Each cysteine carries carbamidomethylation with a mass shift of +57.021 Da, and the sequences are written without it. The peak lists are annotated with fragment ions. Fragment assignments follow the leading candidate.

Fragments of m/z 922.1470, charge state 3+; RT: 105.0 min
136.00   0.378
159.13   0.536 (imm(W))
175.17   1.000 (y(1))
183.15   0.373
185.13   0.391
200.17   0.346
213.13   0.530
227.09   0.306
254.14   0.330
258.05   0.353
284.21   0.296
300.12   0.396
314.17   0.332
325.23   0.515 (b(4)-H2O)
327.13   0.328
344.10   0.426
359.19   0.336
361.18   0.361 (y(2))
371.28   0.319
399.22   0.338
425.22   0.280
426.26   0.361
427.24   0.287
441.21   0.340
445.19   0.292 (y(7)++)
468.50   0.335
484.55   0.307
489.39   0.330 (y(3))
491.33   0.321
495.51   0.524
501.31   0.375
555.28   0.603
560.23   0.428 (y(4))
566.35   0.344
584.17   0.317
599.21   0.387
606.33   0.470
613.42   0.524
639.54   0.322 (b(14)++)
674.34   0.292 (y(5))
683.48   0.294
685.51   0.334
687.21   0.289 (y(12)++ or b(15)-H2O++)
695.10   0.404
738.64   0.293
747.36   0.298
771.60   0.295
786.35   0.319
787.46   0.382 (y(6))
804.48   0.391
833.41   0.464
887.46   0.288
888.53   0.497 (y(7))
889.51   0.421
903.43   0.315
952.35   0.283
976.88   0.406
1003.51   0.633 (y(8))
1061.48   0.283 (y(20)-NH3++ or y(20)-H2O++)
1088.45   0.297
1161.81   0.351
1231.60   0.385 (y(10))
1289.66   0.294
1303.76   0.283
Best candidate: AAISLGLAPDLTGPNAADLDTLNAQWR
Certainty: fairly confident, 90%
Alternatives: none found
Elemental formula: C121H194N34O40
Mass error: +0.0 ppm
Explained intensity: 27%
Bond coverage: 10 of 26
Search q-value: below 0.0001
Organism: Mycolicibacterium smegmatis
Measured neutral mass: 2763.419 Da

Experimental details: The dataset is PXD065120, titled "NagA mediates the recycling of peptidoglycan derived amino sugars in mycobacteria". Sample organism: Mycolicibacterium smegmatis. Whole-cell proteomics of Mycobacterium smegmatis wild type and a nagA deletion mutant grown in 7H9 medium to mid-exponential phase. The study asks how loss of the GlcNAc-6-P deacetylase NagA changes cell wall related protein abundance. Conditions of this sample: material: whole cells; medium: Middlebrook 7H9; time: mid-exponential phase (OD600 0.8); genotype: nagA deletion mutant. Protein cleavage by trypsin. The mass spectrometer was Orbitrap Fusion. Fragment masses are of low resolution, good to about 0.5 m/z.